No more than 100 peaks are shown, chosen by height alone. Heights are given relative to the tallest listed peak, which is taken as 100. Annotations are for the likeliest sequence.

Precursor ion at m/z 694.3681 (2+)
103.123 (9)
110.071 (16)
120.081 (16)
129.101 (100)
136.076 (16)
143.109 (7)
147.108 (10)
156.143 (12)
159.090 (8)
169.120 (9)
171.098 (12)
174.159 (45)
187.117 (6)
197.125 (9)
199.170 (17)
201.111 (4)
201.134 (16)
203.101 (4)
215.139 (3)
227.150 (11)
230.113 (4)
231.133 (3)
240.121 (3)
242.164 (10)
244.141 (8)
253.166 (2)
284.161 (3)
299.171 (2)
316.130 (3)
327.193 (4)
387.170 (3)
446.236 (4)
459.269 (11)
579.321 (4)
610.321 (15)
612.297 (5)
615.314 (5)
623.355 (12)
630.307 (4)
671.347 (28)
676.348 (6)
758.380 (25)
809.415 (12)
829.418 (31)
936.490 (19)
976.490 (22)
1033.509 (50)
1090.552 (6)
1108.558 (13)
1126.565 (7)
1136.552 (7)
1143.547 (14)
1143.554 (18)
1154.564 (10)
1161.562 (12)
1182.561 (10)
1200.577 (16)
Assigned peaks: y4 459.269, y6 671.347, y7 758.380, y8 829.418, y9 976.490, y10 1033.509, y11 1161.562, y11-H2O 1143.554, LQG internal 299.171, immonium F 120.081
Proposed peptide: LLQGFASPDNGIR
Estimated confidence: 0.99
Also possible: none close
Calculated monoisotopic mass: 1386.7256 Da
Mass error: -2.8 ppm
Intensity explained: 29%
Neutral mass: 1386.722 Da
Residues whose order the peaks leave open: P8-D9, N10-R13

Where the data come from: The peptides result from digestion with trypsin.